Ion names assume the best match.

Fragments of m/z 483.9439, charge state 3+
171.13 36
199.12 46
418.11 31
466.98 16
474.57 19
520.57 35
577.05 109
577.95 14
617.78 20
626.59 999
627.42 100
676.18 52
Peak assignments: 520.57 (y9++), 577.05 (y10++ +L), 626.59 (y11++ +V), 418.11 (y11+++), 676.18 (y12++ +V), 199.12 (b2 +VV), 171.13 (a2)
Candidate sequences:
* VVVLNNSNNIVHK	0.90
Mods: none
Elemental formula: C63H108N20O19
Precursor error: -0.1 ppm
Share of listed intensity explained: 89%
Bond coverage: 4 of 12
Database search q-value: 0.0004
Observed mass: 1448.810 Da
Order not fixed by the main ion series: N5-K13

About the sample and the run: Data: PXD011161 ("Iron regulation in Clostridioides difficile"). Material from Clostridioides difficile 050-P50-2011 was analysed. Experimental condition: material: cells (cytoplasmic proteome); genotype: wild type; treatment: high iron; dose: 15 µM iron; time: exponential growth phase; medium: Clostridium difficile minimal medium (CDMM). Protein digestion was performed with trypsin. Peptides were fragmented with CID and the spectra were recorded on LTQ Orbitrap Elite. Fragment masses are of low resolution, good to about 0.5 m/z.